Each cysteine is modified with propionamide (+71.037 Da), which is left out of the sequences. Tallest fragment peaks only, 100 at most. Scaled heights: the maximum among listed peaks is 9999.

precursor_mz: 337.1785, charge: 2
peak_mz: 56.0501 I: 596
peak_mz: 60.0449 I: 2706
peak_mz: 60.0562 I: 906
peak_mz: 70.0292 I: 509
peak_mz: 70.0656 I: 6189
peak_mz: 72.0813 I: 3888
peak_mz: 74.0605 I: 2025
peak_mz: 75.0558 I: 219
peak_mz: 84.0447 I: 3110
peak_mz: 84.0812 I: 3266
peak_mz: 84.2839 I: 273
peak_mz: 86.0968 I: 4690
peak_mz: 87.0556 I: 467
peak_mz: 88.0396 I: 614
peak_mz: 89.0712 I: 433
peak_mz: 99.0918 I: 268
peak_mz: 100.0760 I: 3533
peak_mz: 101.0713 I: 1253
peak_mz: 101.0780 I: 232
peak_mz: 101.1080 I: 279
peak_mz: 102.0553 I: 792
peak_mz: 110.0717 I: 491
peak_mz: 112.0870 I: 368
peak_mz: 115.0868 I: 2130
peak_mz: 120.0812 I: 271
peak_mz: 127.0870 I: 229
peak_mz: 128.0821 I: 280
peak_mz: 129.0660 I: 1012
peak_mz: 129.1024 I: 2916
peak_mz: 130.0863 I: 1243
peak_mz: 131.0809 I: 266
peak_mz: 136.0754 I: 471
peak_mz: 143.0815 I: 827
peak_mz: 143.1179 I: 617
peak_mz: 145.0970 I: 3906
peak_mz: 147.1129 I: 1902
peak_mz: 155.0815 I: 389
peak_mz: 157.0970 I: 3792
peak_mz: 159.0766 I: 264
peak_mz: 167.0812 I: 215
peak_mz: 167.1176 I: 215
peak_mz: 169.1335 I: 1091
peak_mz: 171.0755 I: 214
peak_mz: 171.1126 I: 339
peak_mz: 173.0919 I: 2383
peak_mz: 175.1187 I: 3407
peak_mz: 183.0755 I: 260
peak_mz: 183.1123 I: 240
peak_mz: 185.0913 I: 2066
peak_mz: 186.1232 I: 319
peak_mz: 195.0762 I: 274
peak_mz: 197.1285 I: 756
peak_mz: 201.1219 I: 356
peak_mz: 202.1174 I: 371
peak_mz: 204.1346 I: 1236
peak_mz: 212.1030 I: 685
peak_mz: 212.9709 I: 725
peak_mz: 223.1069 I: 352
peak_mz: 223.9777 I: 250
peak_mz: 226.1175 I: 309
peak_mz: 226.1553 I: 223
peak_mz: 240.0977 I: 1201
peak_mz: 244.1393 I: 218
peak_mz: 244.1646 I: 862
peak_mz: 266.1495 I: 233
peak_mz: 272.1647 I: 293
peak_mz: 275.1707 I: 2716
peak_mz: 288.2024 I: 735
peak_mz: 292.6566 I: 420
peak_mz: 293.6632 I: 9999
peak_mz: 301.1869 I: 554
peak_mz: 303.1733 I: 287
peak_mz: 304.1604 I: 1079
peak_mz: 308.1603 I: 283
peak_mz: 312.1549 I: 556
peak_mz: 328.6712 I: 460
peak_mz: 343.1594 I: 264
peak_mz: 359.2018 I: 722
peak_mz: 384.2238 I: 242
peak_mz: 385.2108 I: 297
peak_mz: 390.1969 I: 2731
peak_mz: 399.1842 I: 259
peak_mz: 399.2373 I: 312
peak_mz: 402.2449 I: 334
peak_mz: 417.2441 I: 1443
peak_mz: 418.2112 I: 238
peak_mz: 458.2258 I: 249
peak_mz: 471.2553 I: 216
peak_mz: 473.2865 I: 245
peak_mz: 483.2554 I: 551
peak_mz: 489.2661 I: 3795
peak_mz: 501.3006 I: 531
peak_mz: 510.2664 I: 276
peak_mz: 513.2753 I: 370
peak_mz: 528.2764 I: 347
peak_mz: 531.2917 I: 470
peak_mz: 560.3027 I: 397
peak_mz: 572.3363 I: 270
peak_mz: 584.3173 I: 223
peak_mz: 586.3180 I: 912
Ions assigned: 147.1129 y1+ +K, 204.1346 y2+ +G, 275.1707 y3+ +A, 390.1969 y4+ +D, 489.2661 y5+ +V, 586.3180 y6+ +P, 293.6632 y6++, 185.0913 b2+ +SP, 399.1842 b4+ +VD, 129.1024 y1-H2O+, 130.0863 y1-NH3+, 186.1232 y2-H2O+, 471.2553 y5-H2O+, 167.0812 b2-H2O+, 266.1495 b3-H2O+, 60.0449 a1+, 157.0970 a2+, 101.0713 int. AG-CO, 129.0660 int. AG, 169.1335 int. PV-CO, 197.1285 int. PV, 312.1549 int. PVD, 343.1594 int. VDAG, 70.0656 imm P, 72.0813 imm V, 84.0812 imm K-NH3, 88.0396 imm D, 101.1080 imm K
Match: SPVDAGK
Chance of being right: 99%
Not ruled out: none
Modified residues: none | Monoisotopic mass: 672.3443 Da | Precursor error: -2.7 ppm | Intensity explained: 52% | Precursor neutral mass: 672.342 Da | Order taken from the database: none

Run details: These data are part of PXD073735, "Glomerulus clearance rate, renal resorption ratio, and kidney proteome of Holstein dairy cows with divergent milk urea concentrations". Biological source: Bos taurus. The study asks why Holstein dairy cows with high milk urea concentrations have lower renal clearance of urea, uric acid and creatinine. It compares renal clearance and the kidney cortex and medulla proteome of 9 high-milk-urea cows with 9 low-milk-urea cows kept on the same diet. The sample: strain: German Holstein; material: kidney cortex and medulla; medium: total mixed ration, 15% crude protein. The proteins had been digested by trypsin. Which instrument? Q Exactive HF.